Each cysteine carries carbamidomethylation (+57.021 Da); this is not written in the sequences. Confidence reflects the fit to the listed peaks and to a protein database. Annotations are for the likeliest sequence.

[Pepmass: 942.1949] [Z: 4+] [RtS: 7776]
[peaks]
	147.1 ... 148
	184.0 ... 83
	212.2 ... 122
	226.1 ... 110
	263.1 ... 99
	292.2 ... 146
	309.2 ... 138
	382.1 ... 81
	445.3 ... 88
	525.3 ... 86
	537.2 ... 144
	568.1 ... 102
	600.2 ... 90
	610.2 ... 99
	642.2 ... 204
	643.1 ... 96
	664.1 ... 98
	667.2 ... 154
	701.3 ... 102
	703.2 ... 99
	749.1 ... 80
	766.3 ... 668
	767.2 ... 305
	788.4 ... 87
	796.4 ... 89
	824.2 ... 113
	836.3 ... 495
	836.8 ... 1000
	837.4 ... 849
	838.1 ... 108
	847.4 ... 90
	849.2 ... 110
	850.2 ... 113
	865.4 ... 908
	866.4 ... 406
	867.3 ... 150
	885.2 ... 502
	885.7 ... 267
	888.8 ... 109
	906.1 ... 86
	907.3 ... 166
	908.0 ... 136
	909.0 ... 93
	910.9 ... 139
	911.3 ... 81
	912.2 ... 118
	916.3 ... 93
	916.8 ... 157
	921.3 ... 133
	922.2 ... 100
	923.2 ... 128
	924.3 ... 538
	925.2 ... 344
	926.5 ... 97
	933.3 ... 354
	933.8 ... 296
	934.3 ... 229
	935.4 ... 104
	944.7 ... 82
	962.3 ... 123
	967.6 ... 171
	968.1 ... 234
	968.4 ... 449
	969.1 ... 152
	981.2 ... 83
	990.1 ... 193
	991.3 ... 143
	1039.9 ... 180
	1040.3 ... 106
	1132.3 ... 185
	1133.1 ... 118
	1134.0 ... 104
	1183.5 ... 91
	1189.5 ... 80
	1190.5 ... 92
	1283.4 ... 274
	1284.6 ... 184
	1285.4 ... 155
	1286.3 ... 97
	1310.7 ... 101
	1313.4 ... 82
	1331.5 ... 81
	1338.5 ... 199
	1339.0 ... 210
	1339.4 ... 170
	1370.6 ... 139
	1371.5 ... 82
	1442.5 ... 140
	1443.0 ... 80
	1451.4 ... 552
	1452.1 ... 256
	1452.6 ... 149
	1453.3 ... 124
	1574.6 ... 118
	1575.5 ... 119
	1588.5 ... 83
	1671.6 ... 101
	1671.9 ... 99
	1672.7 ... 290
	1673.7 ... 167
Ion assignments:
y1 147.1
y4 610.2
y6 885.2
y10 1283.4
y11 1370.6
y13 1588.5
y16++ 916.3
y17++ 990.1
y18++ 1039.9
y19++ 1132.3
y24++ 1338.5
y26++ 1451.4
b5 568.1
b6 667.2
b7 766.3
b8 865.4
b9 962.3
b18++ 968.4
y2-H2O 292.2
b8-H2O 847.4
a8 837.4
b23-H2O++ or y20++ 1189.5
b7 isotope 767.2
b8 isotope 866.4
y10 isotope 1284.6
y11 isotope 1371.5
Best match: CAHQAVVVPQGGGQLWVFGGEFASPDGEQFYHYK
Posterior probability: 99%
PTMs: only the fixed ones | Theoretical neutral mass: 3764.7471 Da | Explained intensity: 38% | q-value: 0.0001 | Protein's organism: Mus musculus | Neutral mass: 3764.750 Da | Stretches of unproven order: C1-A5, G11-L15, G19-E21, F22-A23, P25-E28, Q29-F30, Y31-Y33

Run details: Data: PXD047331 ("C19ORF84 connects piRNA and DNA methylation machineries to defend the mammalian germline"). The material is from Mus musculus. The protease used was trypsin. MS/MS on Orbitrap Fusion Lumos, fragmentation by HCD. Fragment m/z values are accurate only to about 0.5.